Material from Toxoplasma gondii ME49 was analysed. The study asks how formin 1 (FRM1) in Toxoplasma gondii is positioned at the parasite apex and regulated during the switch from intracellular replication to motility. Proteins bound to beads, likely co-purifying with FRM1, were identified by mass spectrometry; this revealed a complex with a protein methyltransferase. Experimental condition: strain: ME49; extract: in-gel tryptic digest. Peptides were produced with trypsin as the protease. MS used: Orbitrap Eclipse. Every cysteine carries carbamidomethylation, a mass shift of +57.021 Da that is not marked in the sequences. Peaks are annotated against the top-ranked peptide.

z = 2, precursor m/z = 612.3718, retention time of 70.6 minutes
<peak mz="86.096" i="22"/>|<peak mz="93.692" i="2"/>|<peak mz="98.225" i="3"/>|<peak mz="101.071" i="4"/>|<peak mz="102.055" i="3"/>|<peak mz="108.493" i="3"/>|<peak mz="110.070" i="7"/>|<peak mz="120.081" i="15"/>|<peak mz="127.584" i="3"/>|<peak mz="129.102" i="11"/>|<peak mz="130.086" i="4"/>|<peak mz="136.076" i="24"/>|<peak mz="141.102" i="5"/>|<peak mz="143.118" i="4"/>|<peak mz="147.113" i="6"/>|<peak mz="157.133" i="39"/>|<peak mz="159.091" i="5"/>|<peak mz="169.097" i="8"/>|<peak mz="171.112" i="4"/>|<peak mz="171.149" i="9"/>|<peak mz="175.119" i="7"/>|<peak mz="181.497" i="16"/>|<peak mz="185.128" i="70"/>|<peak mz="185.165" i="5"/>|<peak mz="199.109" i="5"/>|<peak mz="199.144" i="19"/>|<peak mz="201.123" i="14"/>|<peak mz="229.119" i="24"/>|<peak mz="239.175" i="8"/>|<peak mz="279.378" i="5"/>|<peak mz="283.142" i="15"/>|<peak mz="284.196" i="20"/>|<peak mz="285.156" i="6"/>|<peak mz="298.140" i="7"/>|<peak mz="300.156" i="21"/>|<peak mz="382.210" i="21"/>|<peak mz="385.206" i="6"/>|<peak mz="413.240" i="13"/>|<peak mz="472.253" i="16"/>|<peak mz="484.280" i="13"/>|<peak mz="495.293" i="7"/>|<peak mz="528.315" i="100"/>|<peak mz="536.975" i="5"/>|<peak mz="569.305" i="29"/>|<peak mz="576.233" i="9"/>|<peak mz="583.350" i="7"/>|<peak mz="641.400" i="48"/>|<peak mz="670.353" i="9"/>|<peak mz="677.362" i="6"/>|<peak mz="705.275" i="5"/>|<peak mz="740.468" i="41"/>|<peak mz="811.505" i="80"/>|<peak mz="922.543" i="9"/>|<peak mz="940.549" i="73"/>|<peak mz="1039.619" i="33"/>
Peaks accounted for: 147.113: y1; 528.315: y5; 641.400: y6; 740.468: y7; 811.505: y8; 940.549: y9; 1039.619: y10; 185.128: b2; 284.196: b3; 413.240: b4; 484.280: b5; 583.350: b6; 129.102: y1-H2O; 130.086: y1-NH3; 922.543: y9-H2O; 157.133: a2; 143.118: int. AV-CO; 171.112: int. AV; 201.123: int. VE-CO; 229.119: int. VE; 283.142: int. PNA; 285.156: int. NAV; 300.156: int. VEA; 382.210: int. PNAV; 86.096: immonium L/I; 102.055: immonium E
Candidate: ALVEAVLPNAVK - very strong, 99%
Modified residues: none
Precursor mass error: +0.4 ppm
Intensity explained: 74%
Cleavages seen: 7 of 11
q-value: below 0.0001
Source protein: Vacuolar atp synthase subunit e, putative (TGME49_305290, S8EVC9)
Location: 251-262
Organism: Toxoplasma gondii
Neutral mass: 1222.729 Da
Order not fixed by the main ion series: A1-L2, P8-V11